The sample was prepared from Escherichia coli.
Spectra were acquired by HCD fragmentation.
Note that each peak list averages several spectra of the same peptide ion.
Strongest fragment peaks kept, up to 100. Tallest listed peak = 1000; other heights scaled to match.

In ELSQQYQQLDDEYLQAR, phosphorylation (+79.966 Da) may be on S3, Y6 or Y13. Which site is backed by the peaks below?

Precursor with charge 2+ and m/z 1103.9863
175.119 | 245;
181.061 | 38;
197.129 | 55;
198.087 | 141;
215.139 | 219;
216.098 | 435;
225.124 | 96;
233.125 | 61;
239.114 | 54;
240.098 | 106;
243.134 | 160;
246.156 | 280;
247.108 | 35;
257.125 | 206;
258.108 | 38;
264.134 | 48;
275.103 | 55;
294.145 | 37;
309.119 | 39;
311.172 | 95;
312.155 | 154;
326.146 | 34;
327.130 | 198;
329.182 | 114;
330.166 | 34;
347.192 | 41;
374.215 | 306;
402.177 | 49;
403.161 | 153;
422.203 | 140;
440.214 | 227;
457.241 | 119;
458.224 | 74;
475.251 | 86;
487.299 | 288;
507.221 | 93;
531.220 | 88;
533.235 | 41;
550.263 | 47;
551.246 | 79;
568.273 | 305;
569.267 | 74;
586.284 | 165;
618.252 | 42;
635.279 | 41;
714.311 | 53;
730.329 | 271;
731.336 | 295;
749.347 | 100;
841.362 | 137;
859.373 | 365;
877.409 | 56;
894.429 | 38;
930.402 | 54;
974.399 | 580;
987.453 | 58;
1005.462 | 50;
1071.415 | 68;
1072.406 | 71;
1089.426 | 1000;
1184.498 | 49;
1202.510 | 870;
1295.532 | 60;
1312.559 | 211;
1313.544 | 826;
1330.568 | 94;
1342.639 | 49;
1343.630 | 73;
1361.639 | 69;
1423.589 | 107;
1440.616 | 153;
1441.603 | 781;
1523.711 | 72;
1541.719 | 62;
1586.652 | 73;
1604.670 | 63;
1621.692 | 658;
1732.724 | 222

With the modification at Y13, the peptide reads ELSQQYQQLDDEY[Phospho]LQAR. Modification at Y13 explains y6 at 859.373, y8 at 1089.426 and y9 at 1202.510; modification at Y6 does not. y8 at 1089.426, y9 at 1202.510 and y12 at 1621.692 will fit Y13 but will not fit S3.

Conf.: 0.99
Peak identities: 175.119: y1; 198.087: int(SQ-H2O); 215.139: a2; 216.098: int(SQ); 225.124: b2-H2O; 243.134: b2; 246.156: y2; 257.125: int(QQ); 311.172: int(LSQ-H2O); 312.155: b3-H2O; 329.182: int(LSQ); 330.166: b3; 374.215: y3; 440.214: b4-H2O; 457.241: int(LSQQ); 458.224: b4; 487.299: y4; 507.221: int(SQQY); 568.273: b5-H2O; 569.267: b5-H2O isotope; 586.284: b5; 730.329: y5; 731.336: b6-H2O; 749.347: b6; 841.362: y6-H2O; 859.373: y6; 877.409: b7; 930.402: y14-H2O 2+; 974.399: y7; 987.453: b8-H2O; 1005.462: b8; 1071.415: y8-H2O; 1072.406: y8-NH3; 1089.426: y8; 1184.498: y9-H2O; 1202.510: y9; 1312.559: y10-H2O; 1313.544: y10-NH3; 1330.568: y10; 1440.616: y11-H2O; 1441.603: y11-NH3; 1604.670: y12-NH3; 1621.692: y12; 1732.724: y13-NH3